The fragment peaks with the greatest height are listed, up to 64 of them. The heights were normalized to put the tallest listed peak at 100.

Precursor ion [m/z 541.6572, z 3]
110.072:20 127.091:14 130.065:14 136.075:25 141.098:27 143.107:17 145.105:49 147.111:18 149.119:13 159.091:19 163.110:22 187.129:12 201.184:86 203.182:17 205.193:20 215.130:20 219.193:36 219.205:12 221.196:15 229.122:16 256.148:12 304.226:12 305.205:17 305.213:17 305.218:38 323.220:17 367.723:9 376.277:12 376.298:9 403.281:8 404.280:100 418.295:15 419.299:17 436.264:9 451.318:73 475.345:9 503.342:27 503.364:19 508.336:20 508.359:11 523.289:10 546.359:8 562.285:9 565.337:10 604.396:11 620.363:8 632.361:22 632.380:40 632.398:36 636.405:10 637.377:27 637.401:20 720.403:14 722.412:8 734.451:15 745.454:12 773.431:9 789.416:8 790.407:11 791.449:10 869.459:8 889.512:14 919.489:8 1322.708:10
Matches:
* [+304.2054]-VVEISGPWK[+304.2054]	99%
PTMs: an iTRAQ 8-plex tag on the N-terminus and an iTRAQ 8-plex tag on K9 | Chemical formula: C62[13C]14H123N17[15N]2O19 | Monoisotopic mass: 1621.9653 Da | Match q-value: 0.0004 | Measured neutral mass: 1621.950 Da | Order not fixed by the main ion series: I4-G6
Peak identities:
110.072 20 n/a
127.091 14 n/a
130.065 14 n/a
136.075 25 n/a
141.098 27 n/a
143.107 17 n/a
145.105 49 n/a
147.111 18 n/a
149.119 13 n/a
159.091 19 immonium W
163.110 22 n/a
187.129 12 n/a
201.184 86 n/a
203.182 17 n/a
205.193 20 n/a
215.130 20 n/a
219.193 36 n/a
219.205 12 n/a
221.196 15 n/a
229.122 16 n/a
256.148 12 n/a
304.226 12 n/a
305.205 17 n/a
305.213 17 cleaved tag
305.218 38 n/a
323.220 17 n/a
367.723 9 y3^2+
376.277 12 n/a
376.298 9 n/a
403.281 8 n/a
404.280 100 b1
418.295 15 n/a
419.299 17 n/a
436.264 9 n/a
451.318 73 y1
475.345 9 n/a
503.342 27 b2
503.364 19 n/a
508.336 20 n/a
508.359 11 n/a
523.289 10 n/a
546.359 8 n/a
562.285 9 n/a
565.337 10 n/a
604.396 11 a3
620.363 8 y2-NH3
632.361 22 n/a
632.380 40 n/a
632.398 36 b3
636.405 10 n/a
637.377 27 n/a
637.401 20 y2
720.403 14 n/a
722.412 8 n/a
734.451 15 y3
745.454 12 n/a
773.431 9 n/a
789.416 8 n/a
790.407 11 n/a
791.449 10 n/a
869.459 8 n/a
889.512 14 n/a
919.489 8 n/a
1322.708 10 n/a

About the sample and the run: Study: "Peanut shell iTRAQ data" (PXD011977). The analysed material came from Arachis hypogaea. Recorded for this sample: run type: fraction series; material: shell; extract: high-pH reversed-phase peptide fraction; itraq channels: mixed treatment conditions. Digestion: trypsin. Source instrument: TripleTOF 5600.